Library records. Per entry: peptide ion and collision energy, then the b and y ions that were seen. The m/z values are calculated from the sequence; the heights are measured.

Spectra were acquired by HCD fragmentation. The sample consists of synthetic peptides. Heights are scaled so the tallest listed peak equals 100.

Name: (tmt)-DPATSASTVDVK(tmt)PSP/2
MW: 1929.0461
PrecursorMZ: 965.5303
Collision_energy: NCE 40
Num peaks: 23
116.071 3 y1
203.103 4 y2
300.155 5 y3
345.197 100 b1
442.250 7 b2
513.287 14 b3
614.335 10 b4
615.351 1 y10++
657.413 17 y4
701.367 10 b5
756.482 10 y5
772.404 9 b6
815.956 16 b12++
859.436 7 b7
871.509 6 y6
907.999 2 b14++
960.484 6 b8
970.577 2 y7
1059.552 4 b9
1158.657 2 y9
1174.579 25 b10
1273.647 5 b11
1585.864 1 y14

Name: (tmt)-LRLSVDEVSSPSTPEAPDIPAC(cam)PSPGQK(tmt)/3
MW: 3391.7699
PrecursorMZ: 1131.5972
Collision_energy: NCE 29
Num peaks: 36
329.708 5 y4++
343.254 5 b1
376.276 21 y1
421.750 5 y6++
457.287 9 b6++
501.766 12 y7++
561.356 4 y3
571.343 4 b8++
585.811 32 y9++
642.353 5 y10++
658.409 41 y4
745.441 7 y5
748.392 11 y12++
750.417 5 b12++
783.911 4 y13++
800.941 16 b13++
842.493 66 y6
896.959 4 y15++
913.567 12 b6
913.989 25 b15++
949.507 32 b16++
1002.524 14 y7
1039.525 5 y18++
1055.547 46 b18++
1073.561 7 y8
1112.089 21 b19++
1126.557 5 y20++
1141.678 5 b8
1170.614 100 y9
1228.710 4 b9
1276.149 5 b22++
1283.698 9 y10
1315.742 16 b10
1495.778 25 y12
1600.874 14 b13
1898.007 12 b16

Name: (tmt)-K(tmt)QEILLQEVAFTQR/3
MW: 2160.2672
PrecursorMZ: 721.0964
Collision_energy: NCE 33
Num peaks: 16
175.119 18 y1
404.225 9 y3
422.768 91 b3++
479.310 73 b4++
535.852 100 b5++
551.294 18 y4
592.394 55 b6++
622.331 27 y5
656.424 36 b7++
720.945 64 b8++
770.479 18 b9++
805.998 9 b10++
850.442 27 y7
978.500 27 y8
1091.584 18 y9
1204.668 9 y10

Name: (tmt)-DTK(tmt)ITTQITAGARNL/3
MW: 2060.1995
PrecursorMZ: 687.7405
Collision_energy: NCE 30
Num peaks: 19
345.197 36 b1
402.255 18 b3++
458.797 36 b4++
509.321 36 b5++
530.305 18 y5
559.845 27 b6++
601.342 27 y6
623.874 100 b7++
680.416 64 b8++
702.389 55 y7
730.940 27 b9++
766.458 18 b10++
794.969 18 b11++
815.473 18 y8
830.488 9 b12++
859.012 27 y14++
943.532 9 y9
1044.580 9 y10
1145.627 9 y11

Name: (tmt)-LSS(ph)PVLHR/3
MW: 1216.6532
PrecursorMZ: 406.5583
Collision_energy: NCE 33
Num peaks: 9
156.593 9 y2++
175.119 34 y1
213.135 16 y3++
311.195 6 y5++
312.178 53 y2
343.254 18 b1
425.262 100 y3
430.286 2 b2
524.330 20 y4

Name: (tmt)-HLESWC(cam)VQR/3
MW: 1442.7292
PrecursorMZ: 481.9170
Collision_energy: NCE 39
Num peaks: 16
175.119 22 y1
184.118 10 b1++
240.660 3 b2++
281.642 1 y4++
303.178 14 y2
305.182 10 b3++
348.698 6 b4++
367.229 100 b1
402.246 22 y3
480.313 26 b2
562.277 46 y4
609.356 20 b3
696.388 15 b4
748.356 12 y5
835.388 17 y6
964.431 2 y7

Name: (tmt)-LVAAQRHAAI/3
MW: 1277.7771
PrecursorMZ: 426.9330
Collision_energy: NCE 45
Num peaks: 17
132.102 23 y1
203.139 9 y2
343.254 61 b1
411.235 2 y4
434.782 100 b6++
442.323 62 b2
503.311 35 b7++
513.360 45 b3
538.830 10 b8++
567.336 2 y5
574.349 1 b9++
584.397 22 b4
695.395 3 y6
712.456 16 b5
766.432 3 y7
837.469 2 y8
868.557 5 b6